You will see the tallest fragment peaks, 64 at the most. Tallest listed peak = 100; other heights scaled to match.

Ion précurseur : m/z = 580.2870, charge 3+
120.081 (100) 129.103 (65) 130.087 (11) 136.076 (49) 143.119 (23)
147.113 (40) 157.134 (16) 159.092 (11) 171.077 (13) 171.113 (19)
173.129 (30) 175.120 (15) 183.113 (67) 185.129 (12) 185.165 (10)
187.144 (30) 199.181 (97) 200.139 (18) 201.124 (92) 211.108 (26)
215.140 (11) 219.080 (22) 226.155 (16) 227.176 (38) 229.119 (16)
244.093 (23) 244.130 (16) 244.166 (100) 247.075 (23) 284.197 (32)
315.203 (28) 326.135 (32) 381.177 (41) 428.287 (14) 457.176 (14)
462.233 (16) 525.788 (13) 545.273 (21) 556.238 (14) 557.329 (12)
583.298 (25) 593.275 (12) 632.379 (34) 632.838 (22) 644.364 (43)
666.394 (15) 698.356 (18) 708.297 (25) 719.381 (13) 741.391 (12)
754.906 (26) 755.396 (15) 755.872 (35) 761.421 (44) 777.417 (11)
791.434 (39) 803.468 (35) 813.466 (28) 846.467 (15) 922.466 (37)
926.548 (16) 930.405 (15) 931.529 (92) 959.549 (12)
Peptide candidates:
1) EVDMVDKMFSEIAPK - 0.99
Chemical formula: C76H123N17O25S2; Mass error: +4.3 ppm; Backbone bonds with an ion: 13 of 14; Order taken from the database: E1-V2
Fragment ions: imm. F (120.081), y1-H2O (129.103), y1-NH3 (130.087), y1 (147.113), a2 (201.124), b2-H2O (211.108), y2-H2O (226.155), b2 (229.119), y2 (244.166), y3 (315.203), b3-H2O (326.135), y4 (428.287), b4-H2O (457.176), y9 2+ (525.788), b5-H2O (556.238), y5 (557.329), y10 2+ (583.298), y11 2+ (632.838), y6 (644.364), y12 2+ (698.356), y13 2+ (755.872), y7 (791.434), y8 (922.466), b8-H2O (930.405)

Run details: The digestion used trypsin.